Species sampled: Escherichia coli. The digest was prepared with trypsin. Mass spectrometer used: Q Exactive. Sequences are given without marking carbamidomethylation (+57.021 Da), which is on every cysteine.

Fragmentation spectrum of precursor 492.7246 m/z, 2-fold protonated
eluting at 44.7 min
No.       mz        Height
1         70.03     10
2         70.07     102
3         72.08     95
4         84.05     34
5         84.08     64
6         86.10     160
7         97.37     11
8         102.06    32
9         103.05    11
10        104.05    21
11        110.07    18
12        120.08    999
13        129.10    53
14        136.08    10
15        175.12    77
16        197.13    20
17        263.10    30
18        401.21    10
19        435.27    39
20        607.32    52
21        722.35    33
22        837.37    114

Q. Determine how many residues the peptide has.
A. 8 residues long.

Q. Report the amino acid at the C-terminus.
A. R, that is, arginine.

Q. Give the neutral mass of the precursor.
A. 983.435 Da, found by subtracting 1.00728 from the m/z and multiplying the difference by 2.

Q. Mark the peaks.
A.
175.12,y1 +R
435.27,y3 +FL
607.32,y5 +GD
722.35,y6 +D
837.37,y7 +N[Deamidated]
263.10,b2 +FN[Deamidated]
86.10,imm L/I
120.08,imm F

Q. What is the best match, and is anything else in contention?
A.
1. FN[Deamidated]DGDFLR (prob. 0.99)

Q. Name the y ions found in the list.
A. y1, y3, y5, y6 and y7.

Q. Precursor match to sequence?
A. Calculated m/z: 492.7247; error: -0.2 ppm.